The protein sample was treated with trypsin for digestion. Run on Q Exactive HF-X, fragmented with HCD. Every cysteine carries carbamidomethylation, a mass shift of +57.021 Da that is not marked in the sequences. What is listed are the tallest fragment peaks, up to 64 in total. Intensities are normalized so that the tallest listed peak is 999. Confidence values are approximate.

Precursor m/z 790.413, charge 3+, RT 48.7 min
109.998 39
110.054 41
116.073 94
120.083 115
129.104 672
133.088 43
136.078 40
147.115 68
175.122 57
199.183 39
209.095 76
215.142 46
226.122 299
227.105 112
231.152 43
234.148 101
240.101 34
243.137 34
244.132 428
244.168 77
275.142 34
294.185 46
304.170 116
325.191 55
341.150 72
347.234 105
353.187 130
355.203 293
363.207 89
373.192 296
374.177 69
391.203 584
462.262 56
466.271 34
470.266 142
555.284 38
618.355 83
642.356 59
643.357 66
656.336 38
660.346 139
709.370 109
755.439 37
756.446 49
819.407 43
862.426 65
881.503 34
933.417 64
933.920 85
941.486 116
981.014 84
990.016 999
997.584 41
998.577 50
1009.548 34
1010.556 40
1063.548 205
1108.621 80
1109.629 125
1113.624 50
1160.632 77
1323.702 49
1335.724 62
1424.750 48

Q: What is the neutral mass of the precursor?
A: Take the m/z, subtract 1.00728, multiply what remains by 3, and you get 2368.217 Da.

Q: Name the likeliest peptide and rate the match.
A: DKFPGGETLTYGLKEDGVDLSK (99%)

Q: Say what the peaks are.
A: imm F = 120.083 | y1-H2O = 129.104 | imm Y = 136.078 | y1 = 147.115 | internal TL = 215.142 | b2-H2O = 226.122 | b2-NH3 = 227.105 | y2 = 234.148 | b2 = 244.132 | internal PGGE = 341.150 | y3 = 347.234 | a3 = 363.207 | b3-H2O = 373.192 | b3-NH3 = 374.177 | b3 = 391.203 | y4 = 462.262 | internal PGGETL = 555.284 | y6 = 618.355 | y19(3+) = 660.346 | y20(3+) = 709.370 | y8 = 862.426 | y18(2+) = 941.486 | y19-H2O(2+) = 981.014 | y19(2+) = 990.016 | y20(2+) = 1063.548 | y11 = 1160.632 | y12 = 1323.702 | y13 = 1424.750